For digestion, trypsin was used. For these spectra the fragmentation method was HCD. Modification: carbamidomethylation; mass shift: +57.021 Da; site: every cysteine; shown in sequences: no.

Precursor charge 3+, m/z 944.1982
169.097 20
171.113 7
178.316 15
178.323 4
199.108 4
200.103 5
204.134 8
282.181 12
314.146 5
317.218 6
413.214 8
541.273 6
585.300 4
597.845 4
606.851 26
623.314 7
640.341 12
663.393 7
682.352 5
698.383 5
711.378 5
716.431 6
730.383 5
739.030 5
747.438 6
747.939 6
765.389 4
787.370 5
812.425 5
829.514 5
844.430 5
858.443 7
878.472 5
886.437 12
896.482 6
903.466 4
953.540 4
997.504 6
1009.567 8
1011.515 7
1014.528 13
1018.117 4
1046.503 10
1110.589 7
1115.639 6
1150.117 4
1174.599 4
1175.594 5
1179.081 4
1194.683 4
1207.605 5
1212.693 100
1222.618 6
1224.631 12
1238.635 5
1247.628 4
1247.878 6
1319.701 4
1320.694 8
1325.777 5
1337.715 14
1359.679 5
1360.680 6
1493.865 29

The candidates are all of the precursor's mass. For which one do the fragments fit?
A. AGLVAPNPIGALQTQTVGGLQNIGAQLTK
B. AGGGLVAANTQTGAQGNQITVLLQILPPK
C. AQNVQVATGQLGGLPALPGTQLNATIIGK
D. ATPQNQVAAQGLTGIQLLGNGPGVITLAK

Best fit: C
Ion matches (b and y): 0 for A, 3 for B, 22 for C and 0 for D.

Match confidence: 99%
Interpreted peaks:
- 169.097: int(PA)
- 171.113: int(VA)
- 200.103: b2+
- 204.134: y2+
- 282.181: int(LPA)
- 314.146: b3+
- 317.218: y3+
- 413.214: b4+
- 541.273: b5+
- 597.845: y12-H2O++
- 606.851: y12++
- 623.314: b6-NH3+
- 640.341: b6+
- 663.393: y13++
- 711.378: b7+
- 716.431: y7+
- 747.438: y15++
- 747.939: y15++ 13C
- 812.425: b8+
- 829.514: y8+
- 997.504: b10+
- 1110.589: b11+
- 1115.639: y11+
- 1194.683: y12-H2O+
- 1207.605: b13-NH3+
- 1212.693: y12+
- 1224.631: b13+
- 1319.701: b14-H2O+
- 1320.694: b14-NH3+
- 1325.777: y13+
- 1337.715: b14+
- 1493.865: y15+